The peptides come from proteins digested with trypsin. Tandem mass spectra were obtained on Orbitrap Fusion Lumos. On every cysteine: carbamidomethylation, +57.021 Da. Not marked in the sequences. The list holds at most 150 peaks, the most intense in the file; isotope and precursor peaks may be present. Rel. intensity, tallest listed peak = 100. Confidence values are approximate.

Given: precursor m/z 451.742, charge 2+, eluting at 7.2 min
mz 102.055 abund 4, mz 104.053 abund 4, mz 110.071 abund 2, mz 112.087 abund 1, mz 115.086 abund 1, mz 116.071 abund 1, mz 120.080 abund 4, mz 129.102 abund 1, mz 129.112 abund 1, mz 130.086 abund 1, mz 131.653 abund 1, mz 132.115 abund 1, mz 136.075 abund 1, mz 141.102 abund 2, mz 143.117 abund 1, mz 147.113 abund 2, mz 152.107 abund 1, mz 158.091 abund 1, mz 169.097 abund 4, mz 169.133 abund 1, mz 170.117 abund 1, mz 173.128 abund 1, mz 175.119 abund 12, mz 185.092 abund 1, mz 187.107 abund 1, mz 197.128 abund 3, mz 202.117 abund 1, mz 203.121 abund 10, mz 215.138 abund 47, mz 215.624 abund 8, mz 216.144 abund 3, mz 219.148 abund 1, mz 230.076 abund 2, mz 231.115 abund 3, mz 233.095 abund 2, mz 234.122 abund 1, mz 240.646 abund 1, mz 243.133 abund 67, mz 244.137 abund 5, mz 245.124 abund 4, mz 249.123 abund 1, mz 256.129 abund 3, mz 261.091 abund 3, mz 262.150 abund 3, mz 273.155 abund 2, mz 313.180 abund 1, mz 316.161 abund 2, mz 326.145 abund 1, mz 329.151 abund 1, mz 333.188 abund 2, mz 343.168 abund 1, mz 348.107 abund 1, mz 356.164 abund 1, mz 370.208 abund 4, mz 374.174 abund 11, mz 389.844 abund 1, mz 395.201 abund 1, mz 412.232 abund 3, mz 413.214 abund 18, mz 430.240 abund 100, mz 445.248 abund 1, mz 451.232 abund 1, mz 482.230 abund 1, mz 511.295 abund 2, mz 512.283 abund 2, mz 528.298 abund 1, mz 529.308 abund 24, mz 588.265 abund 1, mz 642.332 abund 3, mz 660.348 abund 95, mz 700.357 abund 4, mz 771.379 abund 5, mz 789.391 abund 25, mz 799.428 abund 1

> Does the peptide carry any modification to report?
No.

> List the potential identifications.
* LEMVPASR: 0.99

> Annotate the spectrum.
* 102.055 = imm. E
* 104.053 = imm. M
* 112.087 = imm. R-17
* 129.112 = imm. R
* 141.102 = internal-PA-28
* 158.091 = y1-17
* 169.097 = internal-PA
* 169.133 = internal-VP-28
* 175.119 = y1
* 197.128 = internal-VP
* 203.121 = internal-MV-28
* 215.138 = a2
* 215.624 = y4^2
* 216.144 = a2 13C
* 231.115 = internal-MV
* 233.095 = internal-EM-28
* 243.133 = b2
* 244.137 = b2 13C
* 245.124 = y2-17
* 256.129 = internal-PAS
* 261.091 = internal-EM
* 262.150 = y2
* 316.161 = y3-17
* 333.188 = y3
* 356.164 = b3-18
* 374.174 = b3
* 395.201 = y7^2
* 412.232 = y4-18
* 413.214 = y4-17
* 430.240 = y4
* 511.295 = y5-18
* 512.283 = y5-17
* 529.308 = y5
* 642.332 = y6-18
* 660.348 = y6
* 771.379 = y7-18
* 789.391 = y7

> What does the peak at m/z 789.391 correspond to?
At m/z 789.391: y7, corresponding to the last 7 residues (EMVPASR), charge 1+.

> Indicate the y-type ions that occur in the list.
y1, y2, y3, y4, y5, y6 and y7.

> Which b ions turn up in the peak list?
b2 and b3.

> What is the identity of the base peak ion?
That peak, m/z 430.240, is y4: the last 4 residues (PASR), charge 1+.